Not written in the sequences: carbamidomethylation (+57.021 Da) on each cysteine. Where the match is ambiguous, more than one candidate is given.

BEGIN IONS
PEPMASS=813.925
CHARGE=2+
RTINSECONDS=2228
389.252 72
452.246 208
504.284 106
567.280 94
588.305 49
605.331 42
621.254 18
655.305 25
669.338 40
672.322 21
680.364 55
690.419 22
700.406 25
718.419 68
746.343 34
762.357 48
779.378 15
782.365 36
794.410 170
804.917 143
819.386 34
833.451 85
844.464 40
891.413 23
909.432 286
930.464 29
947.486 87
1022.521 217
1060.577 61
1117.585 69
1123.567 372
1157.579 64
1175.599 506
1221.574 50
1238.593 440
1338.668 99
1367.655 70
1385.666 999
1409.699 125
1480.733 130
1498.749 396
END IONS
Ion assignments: 452.246 is y4; 567.280 is y5; 680.364 is y6; 794.410 is y7; 909.432 is y8; 1022.521 is y9; 1123.567 is y10; 1238.593 is y11; 1385.666 is y12; 1498.749 is y13; 389.252 is b3; 504.284 is b4; 605.331 is b5; 718.419 is b6; 833.451 is b7; 947.486 is b8; 1060.577 is b9; 1175.599 is b10; 588.305 is b10++; 1338.668 is b11; 1409.699 is b12; 1480.733 is b13; 1221.574 is y11-NH3; 1367.655 is y12-H2O; 700.406 is b6-H2O; 930.464 is b8-NH3; 1157.579 is b10-H2O; 690.419 is a6; 804.917 is precursor-H2O++
First choice: KLFDTIDNLDYAAK (prob. 0.99)
Molecular formula: C74H115N17O24; Theoretical neutral mass: 1625.8301 Da; Matched intensity: 93%; Cleavages seen: 13 of 13; Neutral mass: 1625.835 Da; Termini: one end was not made by the enzyme; Order taken from the database: none

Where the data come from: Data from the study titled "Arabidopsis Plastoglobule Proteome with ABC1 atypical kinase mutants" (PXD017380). The sample analysed here came from Arabidopsis thaliana. Recorded for this sample: strain: Col-0; time: 2.5 weeks growth; medium: soil, 16 hour photoperiod. Digested with trypsin. Source instrument: Q Exactive.